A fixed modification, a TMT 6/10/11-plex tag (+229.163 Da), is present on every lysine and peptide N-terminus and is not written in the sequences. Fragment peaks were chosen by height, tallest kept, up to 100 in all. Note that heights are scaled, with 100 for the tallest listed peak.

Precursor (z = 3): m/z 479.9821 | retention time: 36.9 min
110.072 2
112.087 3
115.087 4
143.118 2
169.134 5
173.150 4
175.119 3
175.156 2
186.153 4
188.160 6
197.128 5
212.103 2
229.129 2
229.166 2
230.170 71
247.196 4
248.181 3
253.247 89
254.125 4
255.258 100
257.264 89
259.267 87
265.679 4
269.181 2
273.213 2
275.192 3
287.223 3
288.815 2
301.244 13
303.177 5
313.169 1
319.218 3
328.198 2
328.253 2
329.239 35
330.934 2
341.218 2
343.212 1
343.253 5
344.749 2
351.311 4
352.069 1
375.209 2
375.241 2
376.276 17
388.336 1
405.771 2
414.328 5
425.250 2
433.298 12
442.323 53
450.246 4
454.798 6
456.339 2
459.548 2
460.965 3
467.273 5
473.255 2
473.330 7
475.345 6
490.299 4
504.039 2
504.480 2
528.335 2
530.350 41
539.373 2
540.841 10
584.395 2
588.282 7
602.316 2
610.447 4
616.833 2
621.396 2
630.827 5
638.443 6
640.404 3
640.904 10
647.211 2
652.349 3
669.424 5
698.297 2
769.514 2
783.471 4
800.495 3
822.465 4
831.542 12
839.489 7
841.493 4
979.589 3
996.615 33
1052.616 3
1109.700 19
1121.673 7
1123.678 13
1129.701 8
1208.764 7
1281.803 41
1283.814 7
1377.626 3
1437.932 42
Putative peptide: VIPVNRPGK
Confidence: firm
Not ruled out: nothing close
Mods: only the fixed ones | Error: +0.8 ppm | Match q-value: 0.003 | Measured neutral mass: 1436.924 Da | Specificity: one end was not made by the enzyme
Explained peaks:
- 230.170: cleaved tag
- 442.323: b2
- 1437.932: precursor
- 530.350: y3
- 329.239: b1
- 996.615: y7
- 1109.700: y8
- 376.276: y1
- 301.244: a1
- 433.298: y2
- 638.443: b4
- 454.798: b6++
- 467.273: int(PVNR)
- 414.328: a2
- 669.424: y4-NH3
- 490.299: y7-NH3++
- 783.471: y5-NH3
- 265.679: y3++
- 610.447: a4
- 112.087: imm R-NH3
- 979.589: y7-NH3
- 800.495: y5
- 539.373: b3

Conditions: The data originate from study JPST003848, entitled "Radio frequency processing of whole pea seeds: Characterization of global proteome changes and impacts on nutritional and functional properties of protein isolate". Sample organism: Lathyrus oleraceus subsp. oleraceus. Sample details: material: seed protein isolate. Cleaved with trypsin. The instrument was Q Exactive.